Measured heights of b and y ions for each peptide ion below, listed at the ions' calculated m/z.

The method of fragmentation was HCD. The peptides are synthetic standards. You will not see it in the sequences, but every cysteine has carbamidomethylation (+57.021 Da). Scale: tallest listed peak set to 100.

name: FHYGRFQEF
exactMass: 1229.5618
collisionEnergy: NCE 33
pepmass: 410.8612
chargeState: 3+
m/z, интенсивность, отнесение
166.086, 100, y1
285.135, 80, b2
331.164, 16, b5++
404.698, 14, b6++
448.198, 14, b3
468.727, 6, b7++
808.389, 4, b6

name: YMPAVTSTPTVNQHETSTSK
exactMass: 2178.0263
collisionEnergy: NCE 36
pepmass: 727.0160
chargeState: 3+
m/z, интенсивность, отнесение
147.113, 8, y1
234.145, 18, y2
295.111, 14, b2
335.193, 7, y3
395.190, 3, y7++
422.225, 11, y4
516.241, 5, y9++
523.272, 23, y5
565.775, 8, y10++
616.299, 9, y11++
652.315, 22, y6
664.826, 100, y12++
715.350, 18, y13++
750.349, 2, b7
758.866, 3, y14++
789.374, 34, y7
809.389, 12, y15++
858.924, 2, y16++
917.432, 10, y8
1031.475, 47, y9
1130.544, 12, y10
1231.591, 17, y11
1328.644, 71, y12
1429.692, 7, y13
1516.724, 7, y14
1617.771, 4, y15

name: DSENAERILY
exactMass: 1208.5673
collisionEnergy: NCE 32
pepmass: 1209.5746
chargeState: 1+
m/z, интенсивность, отнесение
203.066, 1, b2
295.165, 1, y2
332.109, 3, b3
408.249, 1, y3
446.152, 7, b4
517.189, 17, b5
564.350, 25, y4
646.231, 6, b6
693.393, 4, y5
764.430, 6, y6
802.333, 26, b7
878.473, 26, y7
915.417, 8, b8
1007.516, 3, y8
1028.501, 15, b9
1094.548, 100, y9

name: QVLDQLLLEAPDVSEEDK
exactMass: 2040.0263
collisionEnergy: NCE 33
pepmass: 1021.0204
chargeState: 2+
m/z, интенсивность, отнесение
147.113, 6, y1
228.134, 42, b2
262.140, 16, y2
341.218, 20, b3
391.182, 12, y3
456.245, 28, b4
495.225, 1, y9++
520.225, 15, y4
584.304, 15, b5
607.257, 57, y5
697.388, 19, b6
706.325, 36, y6
810.472, 10, b7
821.352, 7, y7
918.405, 100, y8
923.556, 3, b8
989.442, 62, y9
1052.599, 2, b9
1118.485, 41, y10
1231.569, 43, y11
1344.653, 25, y12
1457.737, 7, y13
1585.796, 1, y14
1700.823, 2, y15
1813.907, 1, y16

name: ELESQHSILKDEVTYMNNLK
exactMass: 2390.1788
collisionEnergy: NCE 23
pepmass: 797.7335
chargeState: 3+
m/z, интенсивность, отнесение
147.113, 23, y1
243.134, 15, b2
619.323, 20, y5
677.837, 14, y11++
705.349, 55, b12++
724.326, 11, b6
734.379, 29, y12++
754.883, 60, b13++
782.387, 51, y6
805.407, 33, b14++
883.434, 100, y7
886.939, 10, b15++
902.967, 27, y15++
982.503, 20, y8
1010.512, 40, y17++
1037.526, 29, b9
1075.033, 29, y18++
1123.044, 14, b19++
1226.572, 26, y10

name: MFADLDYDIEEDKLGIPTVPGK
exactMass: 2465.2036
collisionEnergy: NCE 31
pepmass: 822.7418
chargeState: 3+
m/z, интенсивность, отнесение
147.113, 11, y1
204.134, 11, y2
279.116, 25, b2
301.187, 100, y3
350.153, 8, b3
400.255, 5, y4
465.180, 4, b4
578.264, 3, b5
598.356, 33, y6
693.291, 6, b6
748.422, 2, y14++
768.461, 7, y8
881.545, 3, y9
887.467, 4, y16++
944.981, 3, y17++
1001.523, 6, y18++
1059.036, 6, y19++
1094.555, 7, y20++
1382.753, 5, y13
1495.837, 3, y14

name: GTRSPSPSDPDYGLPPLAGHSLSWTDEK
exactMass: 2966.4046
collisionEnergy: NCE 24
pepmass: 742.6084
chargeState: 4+
m/z, интенсивность, отнесение
147.113, 1, y1
159.076, 1, b2
276.155, 4, y2
293.651, 1, b6++
315.178, 1, b3
342.177, 2, b7++
385.693, 1, b8++
391.182, 1, y3
402.210, 1, b4
443.207, 19, b9++
491.733, 3, b10++
492.230, 2, y4
499.262, 1, b5
513.260, 16, y14+++
549.247, 10, b11++
550.954, 1, y15+++
580.273, 1, y10++
586.294, 13, b6
615.791, 1, y11++
624.316, 1, y17+++
630.778, 16, b12++
659.289, 12, b13++
672.333, 1, y12++
695.009, 48, y19+++
715.831, 21, b14++
720.859, 6, y13++
733.352, 4, y20+++
765.341, 1, y6
769.386, 100, y14++
770.379, 36, b8
794.713, 5, y22+++
825.928, 6, y15++
854.439, 31, y16++
869.426, 1, b17++
885.406, 36, b9
904.944, 1, b18++
935.970, 9, y17++
965.457, 1, y8
993.484, 4, y18++
1042.010, 10, y19++
1097.486, 4, b11
1099.524, 1, y20++
1159.538, 1, y10
1230.575, 1, y11
1317.571, 2, b13
1430.655, 3, b14
1537.765, 1, y14

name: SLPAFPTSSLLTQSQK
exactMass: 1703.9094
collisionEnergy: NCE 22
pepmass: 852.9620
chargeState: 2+
m/z, интенсивность, отнесение
147.113, 1, y1
201.123, 1, b2
275.171, 1, y2
298.176, 1, b3
362.203, 1, y3
369.213, 5, b4
490.262, 1, y4
516.282, 13, b5
591.310, 2, y5
595.325, 2, y11++
613.334, 1, b6
668.859, 5, y12++
704.394, 1, y6
714.382, 1, b7
752.904, 100, y14++
801.414, 1, b8
809.446, 1, y15++
817.478, 1, y7
888.446, 1, b9
904.510, 1, y8
991.542, 1, y9
1001.530, 1, b10
1092.589, 1, y10
1114.614, 1, b11
1189.642, 29, y11
1215.662, 1, b12
1336.711, 3, y12
1343.721, 1, b13
1407.748, 1, y13
1504.801, 1, y14
1558.811, 1, b15

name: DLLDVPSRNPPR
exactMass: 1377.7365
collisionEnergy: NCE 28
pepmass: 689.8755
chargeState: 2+
m/z, интенсивность, отнесение
175.119, 2, y1
229.118, 6, b2
272.172, 1, y2
342.202, 2, b3
369.224, 7, y3
412.230, 7, y7++
457.229, 9, b4
461.764, 100, y8++
483.267, 3, y4
505.767, 1, b9++
519.278, 3, y9++
554.293, 1, b10++
556.298, 2, b5
575.820, 3, y10++
632.362, 50, y11++
823.453, 2, y7
896.484, 2, b8
922.522, 1, y8
1010.527, 5, b9
1037.549, 1, y9
1107.579, 1, b10
1204.632, 1, b11

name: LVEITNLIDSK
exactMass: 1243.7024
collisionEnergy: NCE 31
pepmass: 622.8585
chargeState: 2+
m/z, интенсивность, отнесение
147.113, 9, y1
213.160, 88, b2
234.145, 20, y2
342.202, 48, b3
349.172, 26, y3
395.719, 3, y7++
452.261, 1, y8++
455.286, 4, b4
462.256, 22, y4
556.334, 2, b5
566.316, 2, y10++
575.340, 10, y5
670.377, 4, b6
689.383, 19, y6
783.461, 2, b7
790.430, 59, y7
903.515, 40, y8
1032.557, 100, y9
1131.626, 10, y10

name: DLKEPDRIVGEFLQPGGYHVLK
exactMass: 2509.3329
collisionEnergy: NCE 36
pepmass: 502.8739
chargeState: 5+
m/z, интенсивность, отнесение
147.113, 22, y1
229.118, 4, b2
248.666, 1, y4++
260.197, 18, y2
290.833, 16, y8+++
292.158, 1, b5++
330.197, 1, y5++
357.213, 3, b3
358.708, 2, y6++
359.265, 6, y3
387.219, 12, y7++
418.223, 1, b11+++
420.236, 1, y11+++
427.722, 2, b7++
435.745, 100, y8++
482.258, 2, y13+++
486.256, 15, b4
496.324, 5, y4
499.775, 1, y9++
533.798, 4, b9++
562.309, 5, b10++
583.309, 4, b5
626.830, 41, b11++
629.851, 1, y11++
643.351, 3, y17+++
659.388, 2, y5
700.364, 29, b12++
716.409, 4, y6
756.906, 4, b13++
773.430, 20, y7
854.437, 1, b7
870.483, 3, y8
967.521, 1, b8
1066.589, 1, b9
1252.653, 4, b11
1399.722, 1, b12

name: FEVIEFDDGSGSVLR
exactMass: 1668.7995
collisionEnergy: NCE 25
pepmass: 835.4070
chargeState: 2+
m/z, интенсивность, отнесение
175.119, 12, y1
277.118, 100, b2
288.203, 7, y2
376.187, 100, b3
387.271, 4, y3
474.303, 3, y4
489.271, 23, b4
526.754, 1, y10++
531.325, 11, y5
591.275, 2, y11++
618.313, 17, b5
618.357, 4, y6
647.817, 6, y12++
675.378, 19, y7
697.352, 11, y13++
761.873, 1, y14++
765.382, 5, b6
790.405, 18, y8
880.409, 3, b7
905.432, 39, y9
995.436, 2, b8
1052.501, 61, y10
1139.489, 1, b10
1181.543, 73, y11
1196.511, 1, b11
1294.627, 35, y12
1382.611, 1, b13
1393.696, 12, y13
1495.695, 1, b14
1522.738, 1, y14

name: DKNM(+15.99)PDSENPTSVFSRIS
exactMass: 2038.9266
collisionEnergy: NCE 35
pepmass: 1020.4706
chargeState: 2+
m/z, интенсивность, отнесение
219.134, 2, y2
244.129, 54, b2
358.172, 50, b3
375.235, 11, y3
462.267, 34, y4
497.272, 2, y9++
505.208, 43, b4
609.336, 70, y5
708.404, 25, y6
717.287, 13, b6
768.370, 18, y14++
795.436, 27, y7
804.319, 2, b7
833.357, 3, b15++
841.888, 3, y15++
896.484, 10, y8
911.407, 5, b16++
933.362, 4, b8
962.957, 8, y17++
967.949, 7, b17++
993.536, 100, y9
1047.405, 9, b9
1107.579, 38, y10
1236.622, 12, y11
1323.654, 28, y12
1438.681, 4, y13
1535.734, 25, y14